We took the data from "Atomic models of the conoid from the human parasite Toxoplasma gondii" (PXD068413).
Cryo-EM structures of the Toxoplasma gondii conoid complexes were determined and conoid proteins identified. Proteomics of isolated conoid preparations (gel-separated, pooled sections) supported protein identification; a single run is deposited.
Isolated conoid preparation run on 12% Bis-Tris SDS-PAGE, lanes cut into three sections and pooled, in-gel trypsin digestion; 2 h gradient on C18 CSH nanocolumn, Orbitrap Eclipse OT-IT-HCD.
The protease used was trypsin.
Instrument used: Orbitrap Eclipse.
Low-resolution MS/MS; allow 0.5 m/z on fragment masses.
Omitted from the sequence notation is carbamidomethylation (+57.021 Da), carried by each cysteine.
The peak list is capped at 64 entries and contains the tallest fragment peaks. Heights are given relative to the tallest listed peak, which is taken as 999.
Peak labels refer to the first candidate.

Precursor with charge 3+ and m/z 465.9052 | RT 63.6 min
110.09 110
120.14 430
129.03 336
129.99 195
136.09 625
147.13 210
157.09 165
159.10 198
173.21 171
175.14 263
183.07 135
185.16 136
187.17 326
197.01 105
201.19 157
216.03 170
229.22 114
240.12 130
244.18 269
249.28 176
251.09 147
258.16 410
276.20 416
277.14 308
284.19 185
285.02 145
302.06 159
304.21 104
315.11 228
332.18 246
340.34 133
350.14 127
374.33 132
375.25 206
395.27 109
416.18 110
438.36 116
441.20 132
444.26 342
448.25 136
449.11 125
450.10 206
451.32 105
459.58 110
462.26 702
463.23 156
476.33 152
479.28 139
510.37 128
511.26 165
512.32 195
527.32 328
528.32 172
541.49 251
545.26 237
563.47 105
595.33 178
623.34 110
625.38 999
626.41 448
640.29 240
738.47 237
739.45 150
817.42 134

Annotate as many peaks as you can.
136.09  imm Y
147.13  y1+
244.18  b2+
276.20  y2+
315.11  b3+
375.25  y3+
416.18  a4+
444.26  b4+
462.26  y4+
463.23  y4+ iso1
511.26  b9++
541.49  y9++
545.26  b5+
625.38  y5+
626.41  y5+ iso1
640.29  b6-H2O+
738.47  y6+

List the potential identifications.
1) NEAETLIYSVEK (secure, 99%)

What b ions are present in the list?
b2, b3, b4, b5 and b9.

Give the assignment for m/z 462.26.
The ion observed at m/z 462.26 is y4+. It represents the last 4 residues (SVEK), charge 1+.

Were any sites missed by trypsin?
None were missed.